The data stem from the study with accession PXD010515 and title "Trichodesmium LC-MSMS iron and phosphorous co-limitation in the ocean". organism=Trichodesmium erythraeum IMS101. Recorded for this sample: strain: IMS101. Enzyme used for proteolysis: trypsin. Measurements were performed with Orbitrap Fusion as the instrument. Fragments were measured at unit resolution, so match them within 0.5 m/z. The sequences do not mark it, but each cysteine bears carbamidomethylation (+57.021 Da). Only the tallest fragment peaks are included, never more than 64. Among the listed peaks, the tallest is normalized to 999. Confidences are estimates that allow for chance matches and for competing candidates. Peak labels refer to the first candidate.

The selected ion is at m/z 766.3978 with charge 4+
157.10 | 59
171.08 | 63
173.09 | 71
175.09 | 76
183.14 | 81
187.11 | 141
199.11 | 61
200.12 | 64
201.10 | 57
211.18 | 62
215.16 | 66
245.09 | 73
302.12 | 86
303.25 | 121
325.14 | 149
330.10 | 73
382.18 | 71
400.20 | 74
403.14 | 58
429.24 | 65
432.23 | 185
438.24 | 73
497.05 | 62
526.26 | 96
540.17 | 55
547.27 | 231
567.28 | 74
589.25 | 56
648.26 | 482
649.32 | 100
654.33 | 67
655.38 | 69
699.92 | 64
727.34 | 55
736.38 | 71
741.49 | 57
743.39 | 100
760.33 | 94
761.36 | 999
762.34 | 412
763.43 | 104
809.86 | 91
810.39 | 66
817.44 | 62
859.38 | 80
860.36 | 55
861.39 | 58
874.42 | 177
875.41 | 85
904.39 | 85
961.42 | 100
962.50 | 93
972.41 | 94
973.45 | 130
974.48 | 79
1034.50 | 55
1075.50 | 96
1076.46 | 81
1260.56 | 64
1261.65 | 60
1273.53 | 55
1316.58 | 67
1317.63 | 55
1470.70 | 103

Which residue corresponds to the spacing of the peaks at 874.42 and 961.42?
The gap equals 87.00 and corresponds to serine (S), which has a residue mass of 87.03.

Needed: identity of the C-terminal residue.
That is arginine (R).

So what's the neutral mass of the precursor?
Neutral mass = 4 × (m/z − 1.00728) = 3061.562 Da.

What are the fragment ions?
m/z 175.09: y1+ +R
m/z 303.25: y2+ +Q
m/z 432.23: y3+ +E
m/z 547.27: y4+ +D
m/z 648.26: y5+ +T
m/z 325.14: y5++
m/z 761.36: y6+ +L
m/z 874.42: y7+ +I
m/z 961.42: y8+ +S
m/z 1075.50: y9+ +N
m/z 1273.53: y11+ +PT
m/z 173.09: b2+ +AT
m/z 973.45: b9+
m/z 157.10: y1-H2O+
m/z 743.39: y6-H2O+
m/z 302.12: b3-H2O+
m/z 649.32: y5+ M+1
m/z 762.34: y6+ M+1
m/z 875.41: y7+ M+1
m/z 974.48: b9+ M+1
m/z 1076.46: y9+ M+1

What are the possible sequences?
ATFPINIESYKPLSLDPTNSILTDEQR
Confidence: 99%

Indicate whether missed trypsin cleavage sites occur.
It has none.

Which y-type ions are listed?
y1, y2, y3, y4, y5, y6, y7, y8, y9 and y11.

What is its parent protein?
Transketolase-like (Tery_0721, Q118C1), residues 6 to 32.

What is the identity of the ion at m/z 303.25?
m/z 303.25 corresponds to y2+, i.e. the last 2 residues (QR), charge 1+.